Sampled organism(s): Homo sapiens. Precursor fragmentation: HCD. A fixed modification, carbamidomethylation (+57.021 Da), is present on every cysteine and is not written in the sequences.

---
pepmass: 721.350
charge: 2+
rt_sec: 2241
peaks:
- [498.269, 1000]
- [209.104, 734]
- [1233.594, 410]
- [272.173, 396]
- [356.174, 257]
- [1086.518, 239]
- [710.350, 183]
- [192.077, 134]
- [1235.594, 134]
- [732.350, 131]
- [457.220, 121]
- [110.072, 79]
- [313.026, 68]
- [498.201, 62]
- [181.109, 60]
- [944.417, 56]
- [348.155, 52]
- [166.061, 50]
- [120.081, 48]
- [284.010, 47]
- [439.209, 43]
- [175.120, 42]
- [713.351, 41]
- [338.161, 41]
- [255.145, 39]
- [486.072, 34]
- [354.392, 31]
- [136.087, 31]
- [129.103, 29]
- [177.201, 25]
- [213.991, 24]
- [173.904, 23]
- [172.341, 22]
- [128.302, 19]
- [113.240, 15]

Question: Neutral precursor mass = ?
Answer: (m/z − 1.00728) × 2 = 1440.685 Da.

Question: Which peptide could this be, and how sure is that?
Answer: AHFTFQPDPEPR
Confidence: 99%

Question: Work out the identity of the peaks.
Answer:
mz,ion
110.072,H immonium
120.081,F immonium
175.120,y1
181.109,a2
209.104,b2
255.145,y2-NH3
272.173,y2
338.161,b3-H2O
356.174,b3
439.209,b4-H2O
457.220,b4
498.269,y4
710.350,y6
732.350,b6
1086.518,y9
1233.594,y10

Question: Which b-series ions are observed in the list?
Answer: b2, b3, b4 and b6.